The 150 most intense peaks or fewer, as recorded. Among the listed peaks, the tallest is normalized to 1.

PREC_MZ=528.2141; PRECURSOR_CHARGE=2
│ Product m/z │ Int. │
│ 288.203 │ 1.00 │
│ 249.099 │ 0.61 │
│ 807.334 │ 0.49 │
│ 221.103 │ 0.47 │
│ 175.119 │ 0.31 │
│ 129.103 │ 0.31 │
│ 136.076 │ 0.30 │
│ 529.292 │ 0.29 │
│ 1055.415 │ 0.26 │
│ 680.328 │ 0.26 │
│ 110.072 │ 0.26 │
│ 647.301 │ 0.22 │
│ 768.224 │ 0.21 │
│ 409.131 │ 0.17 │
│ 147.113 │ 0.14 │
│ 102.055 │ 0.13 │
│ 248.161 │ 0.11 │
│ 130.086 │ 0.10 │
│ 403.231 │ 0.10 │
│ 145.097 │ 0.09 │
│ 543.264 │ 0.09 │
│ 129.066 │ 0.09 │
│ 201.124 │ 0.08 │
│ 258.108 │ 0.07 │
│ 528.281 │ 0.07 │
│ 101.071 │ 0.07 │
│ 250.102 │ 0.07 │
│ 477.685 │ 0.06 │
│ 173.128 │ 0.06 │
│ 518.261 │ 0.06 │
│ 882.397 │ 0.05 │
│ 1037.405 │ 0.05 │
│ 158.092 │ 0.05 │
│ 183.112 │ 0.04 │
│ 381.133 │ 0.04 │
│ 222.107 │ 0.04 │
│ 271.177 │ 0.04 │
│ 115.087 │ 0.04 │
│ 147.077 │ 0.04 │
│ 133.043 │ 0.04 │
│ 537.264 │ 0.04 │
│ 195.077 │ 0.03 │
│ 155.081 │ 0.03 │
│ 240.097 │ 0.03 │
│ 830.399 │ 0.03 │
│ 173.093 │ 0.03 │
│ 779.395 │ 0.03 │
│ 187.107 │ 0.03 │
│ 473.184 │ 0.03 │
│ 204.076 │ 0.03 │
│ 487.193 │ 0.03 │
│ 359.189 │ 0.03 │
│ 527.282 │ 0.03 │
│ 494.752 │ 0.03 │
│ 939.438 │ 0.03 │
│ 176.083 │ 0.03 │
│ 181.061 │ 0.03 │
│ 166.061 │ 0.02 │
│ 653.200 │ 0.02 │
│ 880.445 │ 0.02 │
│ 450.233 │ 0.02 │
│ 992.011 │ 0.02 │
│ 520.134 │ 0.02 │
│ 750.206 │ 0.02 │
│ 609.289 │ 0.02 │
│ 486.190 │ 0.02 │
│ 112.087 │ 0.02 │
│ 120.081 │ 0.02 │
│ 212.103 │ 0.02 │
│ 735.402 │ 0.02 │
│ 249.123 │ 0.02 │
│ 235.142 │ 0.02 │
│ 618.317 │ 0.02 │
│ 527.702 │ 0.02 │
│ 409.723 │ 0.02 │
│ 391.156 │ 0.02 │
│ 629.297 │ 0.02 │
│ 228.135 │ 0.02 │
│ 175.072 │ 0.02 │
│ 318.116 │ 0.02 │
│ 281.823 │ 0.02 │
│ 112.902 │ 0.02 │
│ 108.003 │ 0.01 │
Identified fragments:
| m/z | ion |
|---|---|
| 175.119 | y_1 |
| 288.203 | y_2 |
| 403.231 | y_3 |
| 518.261 | y_4 |
| 647.301 | y_5 |
| 807.334 | y_6 |
| 249.099 | b_2 |
| 409.131 | b_3 |
| 653.200 | b_5 |
| 768.224 | b_6 |
| 158.092 | y_1-17 |
| 271.177 | y_2-17 |
| 221.103 | a_2 |
| 381.133 | a_3 |
| 520.134 | int C[+57.0215]EDD |
| 101.071 | Imm-Q |
| 102.055 | Imm-E |
| 110.072 | Imm-H |
| 112.087 | Imm-R-17 |
| 133.043 | Imm-C(cam) |
| 222.107 | a_2 13C |
| 250.102 | b_2 13C |
Putative peptide: [-17.0265]-QHC[+57.0215]EDDLR
Estimated confidence: 99%
Next best: none close
Chemical formula: C41H62N14O17S
Error: -0.2 ppm
Share of listed intensity explained: 55%
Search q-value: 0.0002

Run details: Sample organism: Trypanosoma brucei. The study asks which proteins lie close to the flagellar tip protein CARP3, which is needed for social motility and tsetse fly salivary gland colonization in Trypanosoma brucei. Recorded for this sample: material: cells; time: bloodstream form. The protease here was trypsin. The instrument was Q Exactive. Where isotope peaks gave a fragment's charge, it was converted to its singly charged m/z.